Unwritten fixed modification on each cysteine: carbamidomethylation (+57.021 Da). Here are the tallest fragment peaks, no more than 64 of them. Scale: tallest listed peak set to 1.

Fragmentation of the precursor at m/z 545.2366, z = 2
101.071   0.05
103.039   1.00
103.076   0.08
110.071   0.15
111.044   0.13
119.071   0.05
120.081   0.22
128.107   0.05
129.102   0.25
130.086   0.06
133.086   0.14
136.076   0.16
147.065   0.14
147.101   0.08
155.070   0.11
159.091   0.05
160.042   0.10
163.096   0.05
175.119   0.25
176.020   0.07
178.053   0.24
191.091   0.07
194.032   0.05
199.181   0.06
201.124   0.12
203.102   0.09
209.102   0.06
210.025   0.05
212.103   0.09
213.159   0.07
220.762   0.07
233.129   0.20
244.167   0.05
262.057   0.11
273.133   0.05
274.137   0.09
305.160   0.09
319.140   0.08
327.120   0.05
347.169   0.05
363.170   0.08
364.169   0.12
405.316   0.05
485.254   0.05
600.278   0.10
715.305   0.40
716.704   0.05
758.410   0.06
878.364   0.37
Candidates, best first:
1) GGPYDDYFR | very strong, 99%
Formula: C50H64N12O16
Monoisotopic mass: 1088.4563 Da
Explained intensity: 28%
Bonds covered: 5 of 8
Order not fixed by the main ion series: G1-P3, Y7-F8
Marked peaks: [(715.305, "y(5)"), (878.364, "y(6)"), (175.119, "y(1)"), (120.081, "imm F"), (136.076, "imm Y"), (600.278, "y(4)"), (212.103, "b(3)"), (305.160, "y(2)-NH3"), (485.254, "y(3)")]

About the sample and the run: Enzyme: trypsin. Instrument: Orbitrap Fusion. Processing: isotope clusters collapsed and converted to charge 1; other peaks left as measured.